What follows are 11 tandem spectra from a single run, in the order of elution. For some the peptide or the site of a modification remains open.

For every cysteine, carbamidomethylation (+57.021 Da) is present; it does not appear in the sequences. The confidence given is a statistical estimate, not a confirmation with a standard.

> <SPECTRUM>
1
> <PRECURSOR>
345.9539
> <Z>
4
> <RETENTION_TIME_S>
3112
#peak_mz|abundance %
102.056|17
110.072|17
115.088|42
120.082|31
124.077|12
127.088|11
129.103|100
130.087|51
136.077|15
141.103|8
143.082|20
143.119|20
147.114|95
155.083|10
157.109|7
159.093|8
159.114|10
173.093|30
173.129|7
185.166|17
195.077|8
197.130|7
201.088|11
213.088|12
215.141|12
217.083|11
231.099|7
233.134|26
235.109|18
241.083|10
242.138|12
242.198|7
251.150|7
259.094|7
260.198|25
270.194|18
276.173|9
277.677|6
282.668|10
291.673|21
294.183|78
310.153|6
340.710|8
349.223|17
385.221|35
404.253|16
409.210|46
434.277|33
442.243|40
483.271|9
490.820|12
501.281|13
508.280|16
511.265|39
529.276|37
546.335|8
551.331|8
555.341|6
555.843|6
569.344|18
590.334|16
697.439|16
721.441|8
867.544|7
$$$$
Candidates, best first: {"AAEEIGIKATHIK": "99%"}
Annotated peaks: y1-H2O at 129.103; y1 at 147.114; y1-NH3 at 130.087; a2 at 115.088; y8^2 at 434.277; y2 at 260.198; b2 at 143.082; y5 at 569.344; immonium H at 110.072; immonium E at 102.056; y6^2 at 349.223; y6 at 697.439; y9^2 at 490.820; y5-H2O^2 at 276.173; y5-H2O at 551.331; y6-NH3^2 at 340.710; y10-H2O^2 at 546.335; y8 at 867.544; y10^2 13C at 555.843; internal-ATH at 310.153; y10^2 at 555.341
Looks chimeric with: RLDGSVDFK, charge 3, m/z 346.19; its peaks: b2 at 270.194; y2 at 294.183; b3 at 385.221; y3 at 409.210; b4 at 442.243; y4 at 508.280; b5 at 529.276

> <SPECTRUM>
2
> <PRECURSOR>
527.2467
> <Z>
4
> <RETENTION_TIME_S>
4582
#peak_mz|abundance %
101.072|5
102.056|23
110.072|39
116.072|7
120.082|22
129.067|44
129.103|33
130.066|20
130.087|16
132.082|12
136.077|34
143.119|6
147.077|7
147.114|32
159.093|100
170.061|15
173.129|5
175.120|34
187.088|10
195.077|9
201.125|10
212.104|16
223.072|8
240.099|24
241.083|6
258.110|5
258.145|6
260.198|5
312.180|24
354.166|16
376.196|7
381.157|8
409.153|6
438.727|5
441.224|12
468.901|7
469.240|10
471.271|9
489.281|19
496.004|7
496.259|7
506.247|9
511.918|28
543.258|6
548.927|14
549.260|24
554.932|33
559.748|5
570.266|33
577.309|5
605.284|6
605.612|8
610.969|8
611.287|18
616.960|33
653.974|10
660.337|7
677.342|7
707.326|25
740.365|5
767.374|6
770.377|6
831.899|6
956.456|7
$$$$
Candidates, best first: {"EQWEERIQNWHEEHR": "99%"}
Annotated peaks: immonium W at 159.093; immonium H at 110.072; y1 at 175.120; y12^3 at 554.932; y13^3 at 616.960; y4 at 570.266; y11^3 at 511.918; y5 at 707.326; y2 at 312.180; b2-H2O at 240.099; a1 at 102.056; y5^2 at 354.166; y3 at 441.224; y10^3 at 468.901; y11^2 at 767.374; b2-NH3 at 241.083; y12^2 at 831.899; y8-NH3^2 at 559.748; b2 at 258.110; immonium Q at 101.072

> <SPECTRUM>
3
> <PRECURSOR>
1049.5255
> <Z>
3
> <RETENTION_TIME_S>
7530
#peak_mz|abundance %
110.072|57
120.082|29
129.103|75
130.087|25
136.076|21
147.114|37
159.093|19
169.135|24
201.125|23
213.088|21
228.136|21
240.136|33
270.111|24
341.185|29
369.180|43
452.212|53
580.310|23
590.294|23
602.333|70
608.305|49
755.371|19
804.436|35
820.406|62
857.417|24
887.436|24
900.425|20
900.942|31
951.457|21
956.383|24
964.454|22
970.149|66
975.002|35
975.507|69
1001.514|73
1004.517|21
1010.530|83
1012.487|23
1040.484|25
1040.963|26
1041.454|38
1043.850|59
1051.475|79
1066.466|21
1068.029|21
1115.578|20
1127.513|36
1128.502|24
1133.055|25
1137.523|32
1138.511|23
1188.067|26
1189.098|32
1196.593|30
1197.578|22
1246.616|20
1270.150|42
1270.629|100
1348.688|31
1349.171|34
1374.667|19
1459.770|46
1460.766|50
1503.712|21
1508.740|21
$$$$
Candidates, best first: {"[Gln->pyro-Glu]-QKPDGVFQEDAPVIHQEMIGGLRNNNEK": "90%"}
Annotated peaks: y18^2 at 1010.530; y1-H2O at 129.103; y9 at 1001.514; y17^2 13C at 975.507; y14^2 at 820.406; parent-NH3^3 at 1043.850; immonium H at 110.072; b4 at 452.212; b6 at 608.305; b7-H2O^2 at 369.180; y1 at 147.114; b10 at 1127.513; y17^2 at 975.002; b2 at 240.136; y21^2 at 1196.593; internal-KPD at 341.185; immonium F at 120.082; y21-NH3^2 at 1188.067; y1-NH3 at 130.087; internal-PDG at 270.111; a6 at 580.310; b6-H2O at 590.294; b9 at 1012.487; b17^2 at 951.457; y19^2 at 1068.029; internal-IGG at 228.136; b7 at 755.371; y12 at 1374.667

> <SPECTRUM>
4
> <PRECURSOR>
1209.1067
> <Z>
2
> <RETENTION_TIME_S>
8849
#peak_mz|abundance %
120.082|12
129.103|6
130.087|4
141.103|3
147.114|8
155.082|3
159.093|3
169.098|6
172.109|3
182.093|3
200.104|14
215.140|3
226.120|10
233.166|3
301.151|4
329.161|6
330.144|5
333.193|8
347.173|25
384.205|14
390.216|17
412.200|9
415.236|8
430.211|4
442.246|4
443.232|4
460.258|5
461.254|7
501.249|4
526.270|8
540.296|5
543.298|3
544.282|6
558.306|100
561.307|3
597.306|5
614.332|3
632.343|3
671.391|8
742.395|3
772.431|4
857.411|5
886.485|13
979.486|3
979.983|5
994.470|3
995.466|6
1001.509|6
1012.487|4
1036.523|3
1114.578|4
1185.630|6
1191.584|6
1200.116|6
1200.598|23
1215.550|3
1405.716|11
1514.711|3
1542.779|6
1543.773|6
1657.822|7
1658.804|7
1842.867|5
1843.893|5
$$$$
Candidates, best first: {"QAFITAQN[Deamidated]HGYALDNTLPAGWK": "98%"}
Annotated peaks: y5 at 558.306; b3 at 347.173; parent-NH3^2 at 1200.598; y3 at 390.216; b2 at 200.104; y8 at 886.485; immonium F at 120.082; y13 at 1405.716; internal-PAG at 226.120; internal-PAGW at 412.200; y1 at 147.114; y2 at 333.193; y6 at 671.391; y4 at 461.254; b5-NH3 at 544.282; y9 at 1001.509; b9-NH3 at 995.466; b3-H2O at 329.161; y14 13C at 1543.773; internal-PA at 169.098; y11 at 1185.630; y14 at 1542.779; y1-H2O at 129.103; b3-NH3 at 330.144; b4 at 460.258; y18^2 13C at 979.983; b17-NH3 at 1842.867; b8-H2O at 857.411; b9 at 1012.487; b4-NH3 at 443.232; internal-TAQ at 301.151; y1-NH3 at 130.087; y7 at 772.431; b4-H2O at 442.246; internal-IT at 215.140; b5-H2O at 543.298; b2-H2O at 182.093; immonium W at 159.093; b6-H2O at 614.332; y18^2 at 979.486; a2 at 172.109; b5 at 561.307; b6 at 632.343; b11-NH3 at 1215.550; internal-PA-CO at 141.103; b14-NH3 at 1514.711; b7-H2O at 742.395; b9-H2O at 994.470

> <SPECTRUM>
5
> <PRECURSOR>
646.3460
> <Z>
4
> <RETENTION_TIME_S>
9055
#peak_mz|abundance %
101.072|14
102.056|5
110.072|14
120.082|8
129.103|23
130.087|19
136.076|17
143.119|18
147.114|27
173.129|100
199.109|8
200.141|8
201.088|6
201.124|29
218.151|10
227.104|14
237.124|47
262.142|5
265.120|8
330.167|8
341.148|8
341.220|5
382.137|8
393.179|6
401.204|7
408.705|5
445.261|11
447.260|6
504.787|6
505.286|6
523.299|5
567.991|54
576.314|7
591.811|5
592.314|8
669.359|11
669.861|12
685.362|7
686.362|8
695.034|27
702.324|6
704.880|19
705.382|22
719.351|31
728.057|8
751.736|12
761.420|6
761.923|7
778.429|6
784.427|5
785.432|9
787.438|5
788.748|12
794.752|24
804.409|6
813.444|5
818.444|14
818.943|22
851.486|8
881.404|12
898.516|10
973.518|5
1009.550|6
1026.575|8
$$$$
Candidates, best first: {"SIEAVHEDIRVLSEDAIRTATEK": "90%"}
Annotated peaks: a2 at 173.129; y15^3 at 567.991; b2 at 201.124; y18^3 at 695.034; y1 at 147.114; y21^3 at 794.752; y1-H2O at 129.103; y1-NH3 at 130.087; immonium H at 110.072; y20^3 at 751.736; b8 at 881.404; y8^2 at 445.261; y19^3 at 728.057; b3 at 330.167; y15^2 at 851.486; internal-HED at 382.137; b4 at 401.204; internal-EA at 201.088; y17^2 at 973.518; immonium E at 102.056

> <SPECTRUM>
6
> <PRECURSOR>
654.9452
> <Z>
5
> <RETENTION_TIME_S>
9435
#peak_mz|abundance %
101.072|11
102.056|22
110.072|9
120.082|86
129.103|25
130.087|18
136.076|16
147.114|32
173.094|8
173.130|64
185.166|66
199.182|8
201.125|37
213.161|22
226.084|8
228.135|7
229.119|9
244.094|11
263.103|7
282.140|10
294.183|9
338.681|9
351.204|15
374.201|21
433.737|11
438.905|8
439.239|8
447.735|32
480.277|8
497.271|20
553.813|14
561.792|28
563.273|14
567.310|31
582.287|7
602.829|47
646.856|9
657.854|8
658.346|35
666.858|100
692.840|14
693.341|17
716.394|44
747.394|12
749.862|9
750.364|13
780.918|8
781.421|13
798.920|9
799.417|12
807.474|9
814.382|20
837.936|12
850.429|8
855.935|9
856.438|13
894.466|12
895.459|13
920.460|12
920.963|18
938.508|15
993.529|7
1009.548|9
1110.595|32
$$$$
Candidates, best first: {"LVPGRHDIAFVEFDNEVQAGAARDALQGFK": "90%"}
Annotated peaks: y13^2 at 666.858; immonium F at 120.082; a2 at 185.166; y12^2 at 602.829; y14^2 at 716.394; internal-DI-CO at 201.125; y13-NH3^2 at 658.346; y1 at 147.114; y11^2 at 567.310; y1-H2O at 129.103; immonium E at 102.056; b2 at 213.161; y1-NH3 at 130.087; b16^2 13C at 920.963; y3 at 351.204; b10^2 at 553.813; internal-PGRHD at 563.273; y17^2 at 895.459; y15^2 13C at 781.421; b15^2 13C at 856.438; b14^2 13C at 799.417; b16^2 at 920.460; y16^2 at 837.936; internal-NE at 244.094; immonium Q at 101.072; internal-DI at 229.119; b14^2 at 798.920; y2 at 294.183; b15^2 at 855.935; immonium H at 110.072; internal-NE-H2O at 226.084; b9^2 at 480.277; y13-H2O^2 at 657.854; y15^2 at 780.918; internal-FD at 263.103; internal-VQ at 228.135

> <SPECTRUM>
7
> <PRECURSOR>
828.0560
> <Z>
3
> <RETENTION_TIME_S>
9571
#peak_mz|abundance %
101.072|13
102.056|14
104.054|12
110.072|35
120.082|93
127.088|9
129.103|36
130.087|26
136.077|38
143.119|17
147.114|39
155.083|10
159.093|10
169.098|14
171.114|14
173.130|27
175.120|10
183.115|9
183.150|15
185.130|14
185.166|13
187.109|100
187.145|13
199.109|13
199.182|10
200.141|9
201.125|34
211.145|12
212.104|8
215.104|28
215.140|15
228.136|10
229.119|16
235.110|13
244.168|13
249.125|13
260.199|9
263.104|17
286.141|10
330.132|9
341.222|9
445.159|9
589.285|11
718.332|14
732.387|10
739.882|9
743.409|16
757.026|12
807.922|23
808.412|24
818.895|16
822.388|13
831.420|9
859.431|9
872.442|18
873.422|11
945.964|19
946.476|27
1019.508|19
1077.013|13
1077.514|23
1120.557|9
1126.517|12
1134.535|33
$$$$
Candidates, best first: {"DVDDFFEHERTFLLEYHNR": "99%"}
Annotated peaks: a2 at 187.109; immonium F at 120.082; immonium Y at 136.077; immonium H at 110.072; y17^2 at 1134.535; b2 at 215.104; y12^2 at 807.922; y16^2 13C at 1077.514; y15^2 at 1019.508; y14^2 at 945.964; y13^2 at 872.442; internal-DF at 263.104; immonium E at 102.056; y5 at 718.332; internal-TF at 249.125; y16^2 at 1077.013; internal-DF-CO at 235.110; parent-NH3^3 at 822.388; y4 at 589.285; y1 at 175.120; y6 at 831.420; b3 at 330.132; b4 at 445.159

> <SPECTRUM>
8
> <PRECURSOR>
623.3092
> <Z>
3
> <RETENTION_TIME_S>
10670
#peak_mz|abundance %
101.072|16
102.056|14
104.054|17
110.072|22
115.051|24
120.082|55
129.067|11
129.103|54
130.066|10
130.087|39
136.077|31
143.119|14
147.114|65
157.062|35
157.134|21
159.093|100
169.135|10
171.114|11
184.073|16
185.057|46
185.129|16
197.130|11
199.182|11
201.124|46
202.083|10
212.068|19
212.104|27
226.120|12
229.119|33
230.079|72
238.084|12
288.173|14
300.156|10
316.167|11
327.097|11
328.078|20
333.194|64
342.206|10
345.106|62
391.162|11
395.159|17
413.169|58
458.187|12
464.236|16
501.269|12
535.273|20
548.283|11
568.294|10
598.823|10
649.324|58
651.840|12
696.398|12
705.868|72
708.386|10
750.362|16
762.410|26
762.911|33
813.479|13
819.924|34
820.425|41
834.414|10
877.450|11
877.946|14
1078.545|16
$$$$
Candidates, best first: {"NN[Deamidated]DLLYRDLSQAMWK": "60%", "N[Deamidated]NDLLYRDLSQAMWK": "40%"}
Annotated peaks for the leading candidate: immonium W at 159.093; b2 at 230.079; y11^2 at 705.868; y1 at 147.114; y2 at 333.194; b3 at 345.106; y10^2 at 649.324; y1-H2O at 129.103; internal-LS at 201.124; y13^2 13C at 820.425; y1-NH3 at 130.087; y13^2 at 819.924; internal-DL at 229.119; y12^2 13C at 762.911; immonium Y at 136.077; y12^2 at 762.410; b3-NH3 at 328.078; y4 at 535.273; b2-H2O at 212.068; immonium M at 104.054; y6 at 750.362; immonium Q at 101.072; y3 at 464.236; b4 at 458.187; y2-NH3 at 316.167; b3-H2O at 327.097; internal-LYRD at 548.283; internal-DLL at 342.206; a2 at 202.083

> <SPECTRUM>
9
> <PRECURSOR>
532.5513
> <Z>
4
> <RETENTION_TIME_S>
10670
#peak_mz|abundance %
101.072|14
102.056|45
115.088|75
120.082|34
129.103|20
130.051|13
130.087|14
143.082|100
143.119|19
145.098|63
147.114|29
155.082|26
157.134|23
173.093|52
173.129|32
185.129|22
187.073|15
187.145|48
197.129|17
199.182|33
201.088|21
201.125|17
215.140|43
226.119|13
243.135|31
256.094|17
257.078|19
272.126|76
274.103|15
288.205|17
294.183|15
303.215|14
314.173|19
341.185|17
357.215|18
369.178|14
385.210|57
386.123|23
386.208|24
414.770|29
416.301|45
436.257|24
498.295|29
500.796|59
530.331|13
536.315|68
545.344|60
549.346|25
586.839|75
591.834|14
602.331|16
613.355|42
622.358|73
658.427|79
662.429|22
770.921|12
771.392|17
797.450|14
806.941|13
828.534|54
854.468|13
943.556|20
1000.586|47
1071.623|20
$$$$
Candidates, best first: {"AAELIAN[Deamidated]SLATAGDGLIELRK": "99%"}
Annotated peaks: b2 at 143.082; y5 at 658.427; b3 at 272.126; y11^2 at 586.839; a2 at 115.088; y12^2 at 622.358; y10^2 at 536.315; internal-AT-CO at 145.098; y4 at 545.344; y9^2 at 500.796; b4 at 385.210; y7 at 828.534; internal-AT at 173.093; y9 at 1000.586; immonium E at 102.056; y3 at 416.301; internal-EL-CO at 215.140; y12-H2O^2 at 613.355; internal-SL-CO at 173.129; internal-EL at 243.135; y1 at 147.114; y7^2 at 414.770; b5 at 498.295; internal-AT-H2O at 155.082; internal-IA-CO at 157.134; internal-IA at 185.129; internal-AE at 201.088; y1-H2O at 129.103; y8 at 943.556; y10 at 1071.623; internal-AEL at 314.173; a4 at 357.215; b8 at 771.392; internal-AN[Deamidated]S-H2O at 256.094; internal-SL at 201.125; internal-AN[Deamidated] at 187.073; internal-AN[Deamidated]S at 274.103; y2 at 303.215; y1-NH3 at 130.087; y16-NH3^2 at 806.941; y15-H2O^2 at 770.921

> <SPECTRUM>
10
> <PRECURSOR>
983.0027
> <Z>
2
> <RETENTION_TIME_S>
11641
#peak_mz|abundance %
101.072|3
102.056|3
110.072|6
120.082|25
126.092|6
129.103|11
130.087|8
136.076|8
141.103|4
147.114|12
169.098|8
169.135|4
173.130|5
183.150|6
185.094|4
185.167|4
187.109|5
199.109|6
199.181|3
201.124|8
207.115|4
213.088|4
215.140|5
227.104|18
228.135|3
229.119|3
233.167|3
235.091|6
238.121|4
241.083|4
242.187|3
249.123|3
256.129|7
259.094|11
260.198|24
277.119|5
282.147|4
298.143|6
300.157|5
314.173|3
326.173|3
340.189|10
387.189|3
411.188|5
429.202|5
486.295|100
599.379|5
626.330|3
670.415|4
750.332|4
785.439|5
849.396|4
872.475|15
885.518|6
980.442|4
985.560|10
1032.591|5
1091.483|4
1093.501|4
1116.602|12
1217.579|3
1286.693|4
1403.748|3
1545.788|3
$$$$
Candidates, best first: {"[Acetyl]-VSSFEEKMISDAIPELK": "90%", "VSSFEEK[Acetyl]MISDAIPELK": "5%"}
Annotated peaks for the leading candidate: y4 at 486.295; immonium F at 120.082; y2 at 260.198; internal-PE at 227.104; y8 at 872.475; y1 at 147.114; y10 at 1116.602; y1-H2O at 129.103; internal-EE at 259.094; y9 at 985.560; internal-IPE at 340.189; y1-NH3 at 130.087; a2 at 201.124; b3-H2O at 298.143; internal-PE-CO at 199.109; internal-DAI at 300.157; y5 at 599.379; internal-FE at 277.119; y7 at 785.439; y6 at 670.415; b7 at 849.396; internal-EE-H2O at 241.083; b8 at 980.442; b2 at 229.119; immonium E at 102.056; y2-H2O at 242.187; internal-EEK at 387.189; internal-FE-CO at 249.123

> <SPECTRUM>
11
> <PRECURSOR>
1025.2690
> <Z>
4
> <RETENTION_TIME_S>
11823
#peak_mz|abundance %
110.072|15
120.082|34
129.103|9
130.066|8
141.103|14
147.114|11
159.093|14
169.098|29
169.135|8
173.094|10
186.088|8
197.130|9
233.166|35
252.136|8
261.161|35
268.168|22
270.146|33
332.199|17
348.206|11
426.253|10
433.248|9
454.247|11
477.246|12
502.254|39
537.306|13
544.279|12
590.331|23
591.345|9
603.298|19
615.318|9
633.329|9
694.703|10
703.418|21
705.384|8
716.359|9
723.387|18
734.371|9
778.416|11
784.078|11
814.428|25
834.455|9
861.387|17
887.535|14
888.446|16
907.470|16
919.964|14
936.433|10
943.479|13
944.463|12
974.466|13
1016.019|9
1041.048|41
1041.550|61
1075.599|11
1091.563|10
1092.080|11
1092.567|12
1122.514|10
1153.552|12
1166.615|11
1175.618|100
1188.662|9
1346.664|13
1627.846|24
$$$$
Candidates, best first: {"LFATEATSDWLNAN[Deamidated]NVPATPVAWPSQEGQNPSLSSIRK": "30%", "LFATEATSDWLN[Deamidated]ANNVPATPVAWPSQEGQNPSLSSIRK": "25%", "LFATEATSDWLNANN[Deamidated]VPATPVAWPSQEGQNPSLSSIRK": "25%", "LFATEATSDWLNANNVPATPVAWPSQEGQNPSLSSIRK with an M+1 precursor": "10%"}
Annotated peaks for the leading candidate: y22^2 at 1175.618; y19^2 13C at 1041.550; y19^2 at 1041.048; b2 at 261.161; a2 at 233.166; immonium F at 120.082; internal-PAT at 270.146; internal-PA at 169.098; y15^2 at 814.428; y15 at 1627.846; internal-VPA at 268.168; b3 at 332.199; y16^2 at 907.470; immonium W at 159.093; y8 at 887.535; internal-PA-CO at 141.103; internal-PATPVA at 537.306; b5-H2O at 544.279; y1 at 147.114; y22-H2O^2 at 1166.615; y22^3 at 784.078; internal-PVAW at 454.247; internal-AT at 173.094; b9 at 936.433; y20^2 at 1091.563; b10 at 1122.514; b6 at 633.329; b4 at 433.248; b7-H2O at 716.359; internal-VP at 197.130; b6-H2O at 615.318; y1-H2O at 129.103; b7 at 734.371; internal-PAT-H2O at 252.136; internal-NA at 186.088; internal-VP-CO at 169.135

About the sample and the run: The sample originates from Homo sapiens. Sample details: method: Q Exactive, LC-MS/MS. Proteins were proteolysed with trypsin. The spectra were recorded with HCD fragmentation.